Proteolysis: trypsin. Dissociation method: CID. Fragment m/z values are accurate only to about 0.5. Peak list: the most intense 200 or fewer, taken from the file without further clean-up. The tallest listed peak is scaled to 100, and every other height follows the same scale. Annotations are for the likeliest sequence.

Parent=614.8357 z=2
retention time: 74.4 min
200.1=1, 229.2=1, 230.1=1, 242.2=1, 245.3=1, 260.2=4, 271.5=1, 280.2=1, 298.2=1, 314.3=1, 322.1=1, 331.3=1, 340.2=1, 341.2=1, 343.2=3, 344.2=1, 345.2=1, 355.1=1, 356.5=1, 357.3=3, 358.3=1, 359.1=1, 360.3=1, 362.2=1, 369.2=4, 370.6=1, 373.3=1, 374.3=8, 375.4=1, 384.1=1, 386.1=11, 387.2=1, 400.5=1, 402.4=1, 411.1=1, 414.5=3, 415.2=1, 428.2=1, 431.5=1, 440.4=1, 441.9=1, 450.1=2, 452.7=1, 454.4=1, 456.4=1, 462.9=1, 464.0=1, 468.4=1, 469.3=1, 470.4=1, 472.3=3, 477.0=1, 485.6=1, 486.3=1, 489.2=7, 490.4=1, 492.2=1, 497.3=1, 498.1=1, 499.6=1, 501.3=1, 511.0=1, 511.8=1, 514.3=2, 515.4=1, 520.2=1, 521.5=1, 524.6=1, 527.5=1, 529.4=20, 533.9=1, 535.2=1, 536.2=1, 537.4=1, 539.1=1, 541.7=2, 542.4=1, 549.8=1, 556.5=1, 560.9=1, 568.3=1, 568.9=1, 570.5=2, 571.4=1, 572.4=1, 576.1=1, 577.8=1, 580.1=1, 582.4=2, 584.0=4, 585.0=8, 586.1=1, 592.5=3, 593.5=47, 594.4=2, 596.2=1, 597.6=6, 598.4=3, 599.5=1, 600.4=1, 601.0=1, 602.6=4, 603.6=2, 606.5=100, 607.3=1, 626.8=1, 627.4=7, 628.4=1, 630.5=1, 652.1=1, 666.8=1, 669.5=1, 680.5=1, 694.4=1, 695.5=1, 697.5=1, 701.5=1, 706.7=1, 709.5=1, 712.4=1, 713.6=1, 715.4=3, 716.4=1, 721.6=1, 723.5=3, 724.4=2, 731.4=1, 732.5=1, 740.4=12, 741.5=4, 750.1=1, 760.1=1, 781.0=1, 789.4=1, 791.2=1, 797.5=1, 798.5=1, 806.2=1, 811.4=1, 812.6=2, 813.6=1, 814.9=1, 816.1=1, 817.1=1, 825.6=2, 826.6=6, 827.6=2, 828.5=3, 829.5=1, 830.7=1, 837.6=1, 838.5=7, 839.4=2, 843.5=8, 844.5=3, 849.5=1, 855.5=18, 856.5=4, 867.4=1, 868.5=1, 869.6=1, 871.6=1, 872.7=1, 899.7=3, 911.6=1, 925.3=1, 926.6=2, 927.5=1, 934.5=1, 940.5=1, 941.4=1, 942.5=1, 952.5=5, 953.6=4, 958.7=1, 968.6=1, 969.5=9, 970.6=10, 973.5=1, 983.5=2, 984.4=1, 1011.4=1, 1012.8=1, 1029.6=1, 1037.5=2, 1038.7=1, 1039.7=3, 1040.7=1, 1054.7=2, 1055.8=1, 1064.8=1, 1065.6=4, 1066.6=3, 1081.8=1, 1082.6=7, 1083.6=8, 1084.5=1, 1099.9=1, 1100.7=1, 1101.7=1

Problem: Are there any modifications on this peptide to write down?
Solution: Yes, record carbamylation on the N-terminus.

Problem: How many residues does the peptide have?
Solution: 10 residues.

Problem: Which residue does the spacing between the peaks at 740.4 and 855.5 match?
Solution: Here the gap is 115.1, a match for aspartate (D) with its residue mass of 115.0.

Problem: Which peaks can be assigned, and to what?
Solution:
855.5,b7
740.4,b6
386.1,b3
969.5,b8
374.3,y3
843.5,y7
838.5,b7-NH3
489.2,y4
1082.6,b9
627.4,b5
826.6,y7-NH3
952.5,b8-NH3
1065.6,b9-NH3
369.2,b3-NH3
741.5,b6 M+1
602.6,y5
260.2,y2
953.6,b8-NH3 M+1
856.5,b7 M+1
1066.6,b9-NH3 M+1
357.3,y3-NH3
844.5,y7 M+1
715.4,y6
472.3,y4-NH3
723.5,b6-NH3
1054.7,a9
825.6,y7-H2O
827.6,y7-NH3 M+1
839.4,b7-NH3 M+1
628.4,b5 M+1
375.4,y3 M+1
387.2,b3 M+1
358.3,y3-NH3 M+1
716.4,y6 M+1

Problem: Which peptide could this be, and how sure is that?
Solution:
  (carb)-RADQLIDNIK (confidence 0.85)